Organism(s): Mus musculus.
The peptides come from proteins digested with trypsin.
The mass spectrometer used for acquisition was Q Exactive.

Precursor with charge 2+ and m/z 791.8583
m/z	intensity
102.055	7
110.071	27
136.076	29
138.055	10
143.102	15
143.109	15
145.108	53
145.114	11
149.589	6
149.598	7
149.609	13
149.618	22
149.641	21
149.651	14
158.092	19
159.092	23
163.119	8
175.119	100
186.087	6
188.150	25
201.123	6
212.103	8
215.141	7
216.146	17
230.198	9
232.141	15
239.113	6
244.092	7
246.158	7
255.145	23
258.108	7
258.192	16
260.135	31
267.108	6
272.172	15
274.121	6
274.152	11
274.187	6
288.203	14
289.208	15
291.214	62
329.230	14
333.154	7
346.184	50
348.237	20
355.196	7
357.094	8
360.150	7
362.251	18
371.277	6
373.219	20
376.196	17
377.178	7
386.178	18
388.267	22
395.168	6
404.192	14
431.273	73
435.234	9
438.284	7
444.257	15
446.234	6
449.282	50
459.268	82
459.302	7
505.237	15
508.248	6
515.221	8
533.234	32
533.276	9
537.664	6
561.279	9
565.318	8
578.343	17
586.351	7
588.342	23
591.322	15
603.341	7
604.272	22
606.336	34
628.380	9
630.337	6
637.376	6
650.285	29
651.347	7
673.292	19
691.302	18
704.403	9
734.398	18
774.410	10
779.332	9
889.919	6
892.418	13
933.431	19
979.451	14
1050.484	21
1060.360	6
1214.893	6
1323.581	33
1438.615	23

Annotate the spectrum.
y1 175.119 | whole tag 145.108 | y12 1323.581 | b4 533.234 | b1 260.135 | y5 650.285 | imm. W 159.092 | b5 604.272 | y9 1050.484 | b6-H2O 673.292 | y1-NH3 158.092 | b8 933.431 | b3-H2O 386.178 | b6 691.302 | a3 376.196 | a4 505.237 | a1 232.141 | y8 979.451 | b3 404.192 | y7 892.418 | y6 779.332 | b4-H2O 515.221 | imm. E 102.055 | y3 377.178 | y3-NH3 360.150

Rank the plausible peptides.
(+144.10)-DGSEASLEWSSDR
Estimated probability: 99%

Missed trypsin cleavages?
Missed sites: 0.